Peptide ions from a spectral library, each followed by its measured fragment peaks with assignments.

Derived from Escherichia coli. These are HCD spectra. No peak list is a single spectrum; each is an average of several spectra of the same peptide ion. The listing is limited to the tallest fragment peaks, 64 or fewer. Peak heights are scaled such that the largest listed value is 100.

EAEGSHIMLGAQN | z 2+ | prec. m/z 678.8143
96.391 25
96.396 24
101.071 100 Q immonium
102.055 42 a1+
104.053 20 M immonium
110.071 97 H immonium
112.051 59
112.087 17
115.087 20
120.081 22
129.066 40
129.102 65
130.086 24
133.061 85 y1+
136.062 42
136.076 71
147.113 32
152.057 27
155.081 27
158.038 21
158.092 28
171.113 17
173.092 40 a2+
175.119 95
183.076 29 b2-H2O+
186.033 94
199.071 17
200.103 25
201.086 23 b2+
208.107 41
216.098 21
223.107 29
226.082 29
226.118 29
227.066 60
243.109 61 y2-H2O+
244.092 65 y2-NH3+
246.155 35
247.108 28
261.119 19 y2+
263.106 17
265.118 22
274.187 17
315.076 27
444.118 22
522.240 23
562.296 18
565.235 22
583.245 21 a6+
593.231 65 b6-H2O+
611.242 40 b6+
633.331 30
635.325 24
660.317 20
696.329 22 a7+
706.316 34 b7-H2O+
717.352 23
724.327 38 b7+
796.390 31
837.352 31 b8-H2O+
855.360 29 b8+
914.525 31
968.440 17 b9+
1007.453 18 b10-H2O+
Assignment confidence: very high, 99%

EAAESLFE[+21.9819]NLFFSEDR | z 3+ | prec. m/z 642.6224
102.055 33 a1+
110.071 7
112.087 8 R-NH3 immonium
115.087 5
116.071 6
120.081 100 F immonium
129.102 7
136.076 5
147.113 5
155.082 26
158.093 12 y1-NH3+
173.092 41 a2+
173.129 12 internal SL-CO
175.119 97 y1+
183.077 13 b2-H2O+
199.072 5
201.087 29 b2+
201.124 6 internal SL
226.119 7
254.114 7 b3-H2O+
255.110 5
267.150 7
273.120 19 y2-NH3+
290.146 42 y2+
370.651 10
384.153 5
401.178 6 y3-H2O+
419.190 9 y3+
435.171 12
449.170 11
471.188 5
489.197 8 y4-NH3+
492.194 13
498.200 9
506.224 43 y4+
506.691 14
507.216 8
548.735 16
613.258 5
622.271 6
635.280 5 y5-H2O+
636.266 9 y5-NH3+
653.289 71 y5+
663.290 9 y10++
671.279 5
719.834 6 y11++
763.349 17 y12++
800.357 37 y6+
803.849 5
818.865 5 y13-H2O++
827.871 7 y13++
863.390 13 y14++
881.370 8 b8-H2O+
898.912 5 y15++
899.392 7
913.444 8 y7+
967.416 6
985.427 5 a9+
995.404 16 b9-H2O+
1010.463 5 y8-NH3+
1013.418 10 b9+
1027.489 5 y8+
1080.499 9
1098.510 7
Assignment confidence: very high, 99%